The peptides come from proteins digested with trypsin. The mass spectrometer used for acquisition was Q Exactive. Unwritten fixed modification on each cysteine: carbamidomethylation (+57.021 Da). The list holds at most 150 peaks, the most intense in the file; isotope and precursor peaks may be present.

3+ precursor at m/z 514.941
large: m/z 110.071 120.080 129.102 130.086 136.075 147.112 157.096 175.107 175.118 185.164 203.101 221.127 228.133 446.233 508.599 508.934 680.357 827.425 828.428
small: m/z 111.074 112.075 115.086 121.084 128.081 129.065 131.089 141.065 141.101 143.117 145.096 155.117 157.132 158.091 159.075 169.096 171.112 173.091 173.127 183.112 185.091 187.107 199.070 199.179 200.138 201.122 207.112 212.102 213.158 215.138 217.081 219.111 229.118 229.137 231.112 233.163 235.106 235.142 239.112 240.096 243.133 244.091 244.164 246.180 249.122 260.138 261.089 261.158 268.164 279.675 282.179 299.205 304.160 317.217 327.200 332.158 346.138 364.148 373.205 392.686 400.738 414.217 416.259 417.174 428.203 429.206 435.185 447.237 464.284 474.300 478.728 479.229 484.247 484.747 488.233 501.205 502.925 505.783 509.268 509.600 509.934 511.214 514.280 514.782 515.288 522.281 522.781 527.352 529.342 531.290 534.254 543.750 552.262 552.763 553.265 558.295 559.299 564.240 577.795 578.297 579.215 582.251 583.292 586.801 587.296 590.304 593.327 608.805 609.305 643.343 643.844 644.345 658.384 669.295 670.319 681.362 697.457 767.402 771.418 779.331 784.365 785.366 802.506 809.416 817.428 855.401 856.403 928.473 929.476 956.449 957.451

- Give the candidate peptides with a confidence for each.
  {"GGLVIFTANSHPSSR": "99%"}

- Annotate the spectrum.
  110.071 (imm. H), 111.074 (imm. H iso1), 120.080 (imm. F), 121.084 (imm. F iso1), 158.091 (y1-NH3), 175.118 (y1), 200.138 (a3), 228.133 (b3), 229.137 (b3 iso1), 299.205 (a4), 327.200 (b4), 332.158 (y3-NH3), 392.686 (y7^2), 428.203 (y8^2), 446.233 (y4), 447.237 (y4 iso1), 478.728 (y9^2), 479.229 (y9^2 iso1), 543.750 (y10-NH3^2), 552.262 (y10^2), 552.763 (y10^2 iso1), 553.265 (y10^2 iso2), 583.292 (y5), 608.805 (y11^2), 609.305 (y11^2 iso1), 670.319 (y6), 784.365 (y7), 785.366 (y7 iso1), 855.401 (y8), 856.403 (y8 iso1), 956.449 (y9), 957.451 (y9 iso1)